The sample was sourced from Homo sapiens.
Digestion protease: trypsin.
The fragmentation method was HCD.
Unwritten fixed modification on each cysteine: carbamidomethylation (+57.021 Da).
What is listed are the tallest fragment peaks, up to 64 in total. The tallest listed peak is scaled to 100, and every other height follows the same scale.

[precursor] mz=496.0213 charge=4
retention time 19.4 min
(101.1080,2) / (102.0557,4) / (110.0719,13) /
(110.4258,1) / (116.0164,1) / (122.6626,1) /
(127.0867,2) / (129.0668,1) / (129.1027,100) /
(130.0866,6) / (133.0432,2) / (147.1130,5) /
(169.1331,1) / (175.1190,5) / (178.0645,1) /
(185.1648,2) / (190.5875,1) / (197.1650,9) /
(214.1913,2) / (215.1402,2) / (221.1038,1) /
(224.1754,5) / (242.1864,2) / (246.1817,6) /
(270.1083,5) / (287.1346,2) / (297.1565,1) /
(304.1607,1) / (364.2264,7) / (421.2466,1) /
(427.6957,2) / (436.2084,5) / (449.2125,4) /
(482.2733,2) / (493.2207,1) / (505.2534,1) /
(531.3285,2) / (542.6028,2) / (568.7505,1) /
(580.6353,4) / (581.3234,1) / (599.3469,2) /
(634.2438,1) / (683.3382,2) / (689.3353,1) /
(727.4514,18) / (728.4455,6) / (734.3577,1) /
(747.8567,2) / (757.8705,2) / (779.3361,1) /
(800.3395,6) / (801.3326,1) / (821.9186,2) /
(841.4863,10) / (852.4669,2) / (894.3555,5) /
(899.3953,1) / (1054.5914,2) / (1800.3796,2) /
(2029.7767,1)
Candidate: KIPGDKCQGGVNPVREVK, 0.90
Mods: only the fixed ones; Theoretical neutral mass: 1980.0575 Da; Mass error: -0.7 ppm; Matched intensity: 65%
Peak annotations:
(101.1080,2) a1 / (102.0557,4) imm. E / (110.0719,13) unassigned /
(110.4258,1) unassigned / (116.0164,1) unassigned / (122.6626,1) unassigned /
(127.0867,2) unassigned / (129.0668,1) unassigned / (129.1027,100) y1-H2O /
(130.0866,6) y1-NH3 / (133.0432,2) imm. C(cam) / (147.1130,5) y1 /
(169.1331,1) unassigned / (175.1190,5) unassigned / (178.0645,1) unassigned /
(185.1648,2) unassigned / (190.5875,1) unassigned / (197.1650,9) unassigned /
(214.1913,2) a2 / (215.1402,2) unassigned / (221.1038,1) unassigned /
(224.1754,5) b2-H2O / (242.1864,2) b2 / (246.1817,6) y2 /
(270.1083,5) PGD internal / (287.1346,2) unassigned / (297.1565,1) unassigned /
(304.1607,1) unassigned / (364.2264,7) y6^2+ / (421.2466,1) y7^2+ /
(427.6957,2) unassigned / (436.2084,5) unassigned / (449.2125,4) unassigned /
(482.2733,2) PVRE internal / (493.2207,1) unassigned / (505.2534,1) unassigned /
(531.3285,2) y4 / (542.6028,2) unassigned / (568.7505,1) unassigned /
(580.6353,4) y16^3+ / (581.3234,1) unassigned / (599.3469,2) unassigned /
(634.2438,1) unassigned / (683.3382,2) unassigned / (689.3353,1) unassigned /
(727.4514,18) y6 / (728.4455,6) unassigned / (734.3577,1) unassigned /
(747.8567,2) unassigned / (757.8705,2) unassigned / (779.3361,1) unassigned /
(800.3395,6) unassigned / (801.3326,1) unassigned / (821.9186,2) y15^2+ /
(841.4863,10) y7 / (852.4669,2) unassigned / (894.3555,5) unassigned /
(899.3953,1) unassigned / (1054.5914,2) y10 / (1800.3796,2) unassigned /
(2029.7767,1) unassigned